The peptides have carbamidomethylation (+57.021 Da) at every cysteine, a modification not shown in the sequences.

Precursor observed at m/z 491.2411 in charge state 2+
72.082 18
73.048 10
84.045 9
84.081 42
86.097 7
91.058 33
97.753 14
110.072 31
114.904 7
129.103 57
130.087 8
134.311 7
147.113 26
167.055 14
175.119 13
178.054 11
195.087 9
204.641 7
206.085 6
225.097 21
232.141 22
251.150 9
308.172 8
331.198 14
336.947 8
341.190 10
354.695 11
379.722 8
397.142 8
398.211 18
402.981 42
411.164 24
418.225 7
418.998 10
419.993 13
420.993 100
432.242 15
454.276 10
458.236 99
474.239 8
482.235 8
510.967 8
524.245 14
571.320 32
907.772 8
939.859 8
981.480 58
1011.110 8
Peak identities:
175.12: y1
232.14: y2
458.24: y4
571.32: y5
354.70: y6^2+
398.21: y7^2+
411.16: b4
206.09: b4^2+
524.25: b5
482.24: parent-18^2+
981.48: parent
84.05: immonium E-18
86.10: immonium L/I
110.07: immonium H
Candidates: {"ADSHLPEGR": "secure, 99%"}
Molecular formula: C40H64N14O15
Error: +0.1 ppm
Intensity explained: 38%
Bonds covered: 6 of 8
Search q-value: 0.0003
From protein: alpha-L-rhamnosidase (BKM63_19755, A0A1J7C3B8)
Order not shown by the fragments: A1-D2, P6-E7

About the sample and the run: Material from Flavobacterium johnsoniae was analysed. Recorded for this sample: strain: CJ1827 (streptomycin-resistant derivative of ATCC 17061); material: cell lysate; medium: Casitone Yeast Extract (CYE); extract: anti-GFP co-immunoprecipitation after DSSO cross-linking. Digestion of the proteins employed trypsin. For these measurements the instrument was Q Exactive Plus. The peak lists were processed by MaxQuant, which moves fragments of known charge to their 1+ m/z.